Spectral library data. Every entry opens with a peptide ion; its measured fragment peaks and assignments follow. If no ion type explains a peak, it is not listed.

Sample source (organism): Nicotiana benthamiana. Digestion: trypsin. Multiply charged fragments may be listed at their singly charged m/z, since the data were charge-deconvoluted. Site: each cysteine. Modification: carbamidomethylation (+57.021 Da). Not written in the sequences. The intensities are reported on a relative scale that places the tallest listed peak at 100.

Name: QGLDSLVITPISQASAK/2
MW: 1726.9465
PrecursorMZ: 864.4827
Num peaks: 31
101.071 7 a1
129.102 18 y1-18
147.113 11 y1
159.076 8 int. AS
186.087 10 b2
282.145 8 b3-17
299.171 14 b3
376.218 6 y4
396.188 8 b4-18
397.171 12 b4-17
414.198 10 b4
483.220 6 b5-18
484.203 20 b5-17
501.231 6 b5
586.320 5 a6
591.309 13 y6
596.303 7 b6-18
597.289 9 b6-17
614.313 8 b6
685.390 6 a7
695.371 6 b7-18
696.359 12 b7-17
713.383 13 b7
801.445 72 y8
808.456 6 b8-18
902.493 84 y9
1015.578 100 y10
1114.646 84 y11
1227.731 16 y12
1314.759 20 y13
1429.790 19 y14
Match probability: 99%

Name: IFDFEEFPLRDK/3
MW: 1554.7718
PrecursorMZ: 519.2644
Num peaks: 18
102.055 10 immonium E
120.081 100 immonium F
129.102 14 y1-18
130.086 9 y1-17
147.113 19 y1
233.165 38 a2
261.160 12 b2
392.145 12 int. DFE
406.159 9 int. FEE
410.171 7 int. FDF
508.265 7 y8-18^2
521.188 9 int. DFEE
628.379 84 y5
904.489 44 y7
1033.532 29 y8
1180.600 40 y9
1295.626 42 y10
1442.691 39 y11
Match probability: 99%

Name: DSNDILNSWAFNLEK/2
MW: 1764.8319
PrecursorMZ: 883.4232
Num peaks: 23
120.081 33 immonium F
129.102 16 y1-18
130.086 9 y1-17
147.113 18 y1
203.066 13 b2
276.154 16 y2
317.109 13 b3
389.239 8 y3
414.126 13 b4-18
415.109 8 b4-17
432.136 78 b4
503.282 22 y4
517.224 23 a5
545.220 19 b5
650.352 22 y5
721.388 32 y6
907.468 30 y7
994.499 37 y8
1091.515 10 y9-17
1108.541 78 y9
1204.603 14 y10-17
1221.626 100 y10
1334.719 13 y11
Match probability: 99%

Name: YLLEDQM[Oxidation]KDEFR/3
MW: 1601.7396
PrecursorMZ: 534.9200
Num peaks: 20
102.055 5 immonium E
120.081 10 immonium F
136.076 100 immonium Y
175.119 12 y1
249.160 55 a2
277.155 14 b2
322.187 14 y2
451.230 6 y3
476.715 5 y7-17^2
694.356 10 y5
777.387 6 y6-64
969.451 4 y7
1020.474 15 b8-17
1084.475 21 y8
1149.518 13 y9-64
1195.505 11 y9-18
1213.514 22 y9
1262.602 49 y10-64
1326.599 70 y10
1439.677 16 y11
Match probability: 99%